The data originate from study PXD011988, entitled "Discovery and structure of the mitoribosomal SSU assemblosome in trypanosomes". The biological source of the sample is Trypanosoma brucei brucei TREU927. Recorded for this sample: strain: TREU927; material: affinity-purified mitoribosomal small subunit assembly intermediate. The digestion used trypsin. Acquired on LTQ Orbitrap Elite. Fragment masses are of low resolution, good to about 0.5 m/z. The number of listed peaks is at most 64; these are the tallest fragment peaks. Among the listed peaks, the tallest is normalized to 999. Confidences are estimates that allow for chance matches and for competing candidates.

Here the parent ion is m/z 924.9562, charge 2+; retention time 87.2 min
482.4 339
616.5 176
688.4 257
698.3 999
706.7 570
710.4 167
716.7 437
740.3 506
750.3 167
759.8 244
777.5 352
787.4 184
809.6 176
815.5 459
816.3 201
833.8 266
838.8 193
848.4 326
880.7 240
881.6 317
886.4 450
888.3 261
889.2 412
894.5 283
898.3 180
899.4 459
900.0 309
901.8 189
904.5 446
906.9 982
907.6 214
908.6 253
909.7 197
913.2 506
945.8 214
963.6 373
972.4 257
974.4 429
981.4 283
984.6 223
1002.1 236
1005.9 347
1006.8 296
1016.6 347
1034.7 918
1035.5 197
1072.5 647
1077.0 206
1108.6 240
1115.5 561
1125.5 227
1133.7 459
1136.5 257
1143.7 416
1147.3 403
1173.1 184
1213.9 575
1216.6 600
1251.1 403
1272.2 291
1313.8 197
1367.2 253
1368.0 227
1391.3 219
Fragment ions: 706.7 (y6), 777.5 (y7), 848.4 (y8), 963.6 (y9), 1034.7 (y10), 1133.7 (y11), 482.4 (b4), 716.7 (b6), 815.5 (b7), 886.4 (b8), 1072.5 (b10), 1143.7 (b11), 984.6 (b9-NH3), 1125.5 (b11-H2O), 787.4 (a7), 688.4 (a6 or y6-H2O)
Best match: [Gln->pyro-Glu]-QELQSFVADAATTLESR [probable]
Elemental formula: C79H125N21O30; Calculated monoisotopic mass: 1847.8901 Da; Mass error: +4.2 ppm; Explained intensity: 30%; Bond coverage: 7 of 16; Source protein: Uncharacterized protein (Tb11.01.2370, Q383L9); Observed mass: 1847.898 Da; Residues whose order the peaks leave open: Q1-Q4, S5-F6, T12-R17